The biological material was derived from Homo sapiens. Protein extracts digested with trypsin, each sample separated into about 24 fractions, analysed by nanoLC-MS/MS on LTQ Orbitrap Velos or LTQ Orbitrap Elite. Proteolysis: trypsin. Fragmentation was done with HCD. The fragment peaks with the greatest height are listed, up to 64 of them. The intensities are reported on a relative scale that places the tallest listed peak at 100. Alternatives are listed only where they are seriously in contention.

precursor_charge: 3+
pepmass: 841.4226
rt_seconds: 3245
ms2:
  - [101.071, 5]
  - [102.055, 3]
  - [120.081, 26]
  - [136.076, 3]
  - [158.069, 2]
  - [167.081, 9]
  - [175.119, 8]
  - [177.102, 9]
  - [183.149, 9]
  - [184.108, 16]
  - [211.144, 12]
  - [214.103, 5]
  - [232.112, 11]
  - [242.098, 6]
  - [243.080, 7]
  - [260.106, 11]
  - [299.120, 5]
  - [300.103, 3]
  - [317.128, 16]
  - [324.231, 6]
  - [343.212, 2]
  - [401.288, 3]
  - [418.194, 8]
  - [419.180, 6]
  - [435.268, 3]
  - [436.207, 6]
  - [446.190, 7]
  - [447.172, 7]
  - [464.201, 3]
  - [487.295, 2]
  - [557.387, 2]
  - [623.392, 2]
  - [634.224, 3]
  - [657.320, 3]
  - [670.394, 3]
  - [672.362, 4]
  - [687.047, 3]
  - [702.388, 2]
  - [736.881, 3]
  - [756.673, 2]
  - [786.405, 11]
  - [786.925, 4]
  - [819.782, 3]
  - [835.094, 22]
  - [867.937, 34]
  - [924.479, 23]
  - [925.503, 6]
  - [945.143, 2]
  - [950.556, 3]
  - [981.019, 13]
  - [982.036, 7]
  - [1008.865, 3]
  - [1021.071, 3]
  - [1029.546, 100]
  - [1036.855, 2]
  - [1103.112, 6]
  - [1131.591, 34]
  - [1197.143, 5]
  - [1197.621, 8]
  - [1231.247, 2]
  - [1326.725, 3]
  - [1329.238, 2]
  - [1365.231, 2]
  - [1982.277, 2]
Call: QMGFPLIYVEAEQVEDDRLLR as its M+1 isotope [high]
Calculated monoisotopic mass: 2520.2683 Da | Backbone bonds with an ion: 10 of 20 | Protein match: Puromycin-sensitive aminopeptidase (NPEPPS, P55786) | Residues: 500-520 | Neutral mass: 2521.246 Da (M+1 peak) | Order not shown by the fragments: Q1-M2, V9-D17
Assigned peaks:
  1029.546 y17++
  867.937 y14++
  1131.591 y19++
  120.081 F immonium
  924.479 y15++
  835.094 precursor-H2O+++
  317.128 b3
  981.019 y16++
  211.144 int PL
  260.106 b2
  232.112 a2
  786.405 y13++
  183.149 int PL-CO
  175.119 y1
  447.172 b4-NH3
  243.080 b2-NH3
  446.190 b4-H2O
  242.098 b2-H2O
  324.231 int PLI
  101.071 a1
  299.120 b3-H2O
  464.201 b4
  136.076 Y immonium
  300.103 b3-NH3
  401.288 y3
  102.055 E immonium
  557.387 y4
  487.295 int PLIY